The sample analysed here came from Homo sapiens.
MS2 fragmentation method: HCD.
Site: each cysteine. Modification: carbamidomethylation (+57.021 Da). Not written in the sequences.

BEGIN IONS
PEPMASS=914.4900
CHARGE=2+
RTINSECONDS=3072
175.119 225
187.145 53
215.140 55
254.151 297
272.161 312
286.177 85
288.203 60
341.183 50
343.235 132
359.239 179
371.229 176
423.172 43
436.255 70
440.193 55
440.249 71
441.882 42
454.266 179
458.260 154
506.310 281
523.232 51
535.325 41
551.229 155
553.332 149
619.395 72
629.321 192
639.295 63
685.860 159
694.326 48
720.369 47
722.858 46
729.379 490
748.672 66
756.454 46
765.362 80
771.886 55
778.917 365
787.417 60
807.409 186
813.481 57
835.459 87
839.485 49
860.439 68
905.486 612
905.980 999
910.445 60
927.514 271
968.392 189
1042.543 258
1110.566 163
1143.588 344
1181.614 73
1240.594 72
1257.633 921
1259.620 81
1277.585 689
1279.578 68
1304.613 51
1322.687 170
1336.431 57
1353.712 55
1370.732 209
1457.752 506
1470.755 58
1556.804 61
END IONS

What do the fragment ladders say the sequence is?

Precursor m/z 914.4900, charge 2+, neutral mass 1826.965 Da.

Start at 19.018 (water plus a proton) and follow the y series from the C-terminus:
y1 175.119: +156.101 = R
y2 288.203: +113.084 = L/I
y3 359.239: +71.036 = A
y4 506.310: +147.071 = F
y5 619.395: +113.085 = L/I
y6 756.454: +137.059 = H
y7 813.481: +57.027 = G
y8 927.514: +114.033 = N
y9 1042.543: +115.029 = D
y10 1143.588: +101.045 = T
y11 1257.633: +114.045 = N
y12 1370.732: +113.099 = L/I
y13 1457.752: +87.020 = S
y14 1556.804: +99.052 = V
Subtract the last y ion from the whole peptide (MH+): 271.17 = residues not identified by this step

b ladder, read from the N-terminal end, beginning with a proton (1.007):
b? 272.161: +271.154 = residues not identified by this step
b? 371.229: +99.068 = V
b? 458.260: +87.031 = S
b? 1322.687: +864.427 = residues not identified by this step

Result: <gap 271.154>VSLNTDNGHLFALR, incomplete where a mass is shown. Leu and Ile weigh the same, so both are written L.

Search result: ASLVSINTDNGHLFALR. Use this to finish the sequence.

The gap of 271.154 is ASL, calculated 271.153.
Calculated mass 1826.964 Da; observed 1826.965 Da.

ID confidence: confident, 99%
Marked peaks: 175.119 y1 | 254.151 b3-H2O | 272.161 b3 | 288.203 y2 | 343.235 a4 | 359.239 y3 | 371.229 b4 | 440.249 b5-H2O | 458.260 b5 | 506.310 y4 | 553.332 b6-H2O | 619.395 y5 | 629.321 y11^2+ | 685.860 y12^2+ | 720.369 y13-H2O^2+ | 729.379 y13^2+ | 756.454 y6 | 778.917 y14^2+ | 813.481 y7 | 835.459 y15^2+ | 905.486 p-H2O^2+ | 905.980 p-NH3^2+ | 927.514 y8 | 1042.543 y9 | 1143.588 y10 | 1240.594 y11-NH3 | 1257.633 y11 | 1322.687 b13 | 1353.712 y12-NH3 | 1370.732 y12 | 1457.752 y13 | 1556.804 y14